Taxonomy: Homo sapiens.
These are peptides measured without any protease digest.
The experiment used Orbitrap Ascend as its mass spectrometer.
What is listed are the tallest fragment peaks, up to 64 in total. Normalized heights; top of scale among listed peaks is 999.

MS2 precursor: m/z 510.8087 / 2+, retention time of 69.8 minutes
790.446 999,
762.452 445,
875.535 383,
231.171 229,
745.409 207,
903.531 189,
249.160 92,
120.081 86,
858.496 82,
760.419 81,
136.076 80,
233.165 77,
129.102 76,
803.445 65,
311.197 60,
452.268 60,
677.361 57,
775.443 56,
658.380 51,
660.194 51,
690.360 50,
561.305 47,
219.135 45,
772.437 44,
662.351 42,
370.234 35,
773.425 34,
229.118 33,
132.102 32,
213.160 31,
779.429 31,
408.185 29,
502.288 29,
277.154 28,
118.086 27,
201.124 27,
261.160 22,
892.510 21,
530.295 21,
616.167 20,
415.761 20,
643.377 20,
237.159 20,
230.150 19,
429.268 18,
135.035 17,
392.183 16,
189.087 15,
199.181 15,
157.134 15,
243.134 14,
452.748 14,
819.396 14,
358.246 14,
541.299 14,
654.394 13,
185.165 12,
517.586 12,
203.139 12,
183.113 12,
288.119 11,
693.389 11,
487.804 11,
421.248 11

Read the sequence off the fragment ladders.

Taking the precursor at m/z 510.8087 with its charge of 2+, we get a neutral mass of 1019.603 Da.

Stepping through the y ions from the C-terminus, beginning from water plus a proton (19.018):
y1 118.086: +99.068 = V
y2 231.171: +113.085 = L/I
y ion 892.510: +661.339 = an unassigned stretch
Step from the final y ion to the whole peptide (MH+): 128.10 = K

Reading the b ions from the N-terminus, with a proton (1.007) as the start:
b2 230.150: +229.143 = a gap that could be K + T
b3 358.246: +128.096 = K
b5 530.295: +172.049 = a gap that could be D + G
b6 677.361: +147.066 = F
b7 790.446: +113.085 = L/I
b8 903.531: +113.085 = L/I
Delta mass, final b ion to full peptide (MH+ minus water): 99.07 = V

Given the precursor mass, the b ion at 230.150 and the y ion at 892.510 break bonds that are 101.04 apart: T

So far the sequence reads KTK<gap 172.049>FLLV, with masses in place of the unread parts. Each L may be isoleucine.

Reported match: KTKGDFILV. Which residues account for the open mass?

GD accounts for the 172.049 gap (calc. 172.048).
Whole peptide: calculated 1019.602 Da, measured 1019.603.

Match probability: 0.99
Fragment matches: y1 = 118.086 | imm. F = 120.081 | y2-H2O = 213.160 | b2 = 230.150 | y2 = 231.171 | internal-FI-CO = 233.165 | internal-FI = 261.160 | b3 = 358.246 | b8(2+) = 452.268 | b5 = 530.295 | b6 = 677.361 | a7 = 762.452 | b7-H2O = 772.437 | b7-NH3 = 773.425 | b7 = 790.446 | a8 = 875.535 | y8 = 892.510 | b8 = 903.531